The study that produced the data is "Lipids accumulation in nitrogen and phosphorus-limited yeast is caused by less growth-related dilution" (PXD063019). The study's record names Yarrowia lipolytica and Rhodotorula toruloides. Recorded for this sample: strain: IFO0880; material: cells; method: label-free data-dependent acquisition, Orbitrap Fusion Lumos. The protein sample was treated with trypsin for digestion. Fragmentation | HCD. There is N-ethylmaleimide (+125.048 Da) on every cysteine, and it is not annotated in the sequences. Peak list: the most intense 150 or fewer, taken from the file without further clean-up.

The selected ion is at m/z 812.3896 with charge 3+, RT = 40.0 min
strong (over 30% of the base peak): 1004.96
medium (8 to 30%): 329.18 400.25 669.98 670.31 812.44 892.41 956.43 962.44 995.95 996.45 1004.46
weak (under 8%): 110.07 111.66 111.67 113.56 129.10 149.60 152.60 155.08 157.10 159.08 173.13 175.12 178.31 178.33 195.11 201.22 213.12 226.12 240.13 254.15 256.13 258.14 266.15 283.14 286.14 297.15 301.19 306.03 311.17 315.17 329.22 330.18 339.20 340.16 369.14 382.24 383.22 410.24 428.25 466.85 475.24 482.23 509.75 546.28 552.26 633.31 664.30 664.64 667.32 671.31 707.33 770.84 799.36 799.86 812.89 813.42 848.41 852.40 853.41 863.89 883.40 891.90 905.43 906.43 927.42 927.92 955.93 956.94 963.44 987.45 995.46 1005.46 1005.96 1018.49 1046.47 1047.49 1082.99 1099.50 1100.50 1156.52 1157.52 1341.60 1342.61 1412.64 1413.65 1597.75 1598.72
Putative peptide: ASIGVPGAGGAGQAGQGHGGGSASANWR [0.99]
Monoisotopic mass: 2434.1486 Da
Error: -0.7 ppm
Share of listed intensity explained: 42%
Cleavages seen: 19 of 27
Assignments: 110.07 = immonium H; 159.08 = b2; 175.12 = y1; 226.12 = int PGA; 240.13 = int SIG-H2O; 254.15 = b3-H2O; 258.14 = int SIG; 283.14 = int PGAG; 301.19 = a4; 311.17 = b4-H2O; 329.18 = b4; 330.18 = b4+i; 340.16 = int PGAGG; 400.25 = a5; 410.24 = b5-H2O; 428.25 = b5; 475.24 = y3; 546.28 = y4; 633.31 = y5; 770.84 = y16^2; 799.36 = y17^2; 799.86 = y17^2+i; 848.41 = y8; 891.90 = y20^2; 892.41 = y20^2+i; 905.43 = y9; 906.43 = y9+i; 927.42 = y21^2; 927.92 = y21^2+i; 955.93 = y22^2; 962.44 = y10; 963.44 = y10+i; 995.46 = y23-H2O^2; 995.95 = y23-NH3^2; 996.45 = y23-NH3^2+i; 1004.46 = y23^2; 1099.50 = y11; 1100.50 = y11+i; 1156.52 = y12; 1157.52 = y12+i; 1341.60 = y14; 1342.61 = y14+i; 1412.64 = y15; 1413.65 = y15+i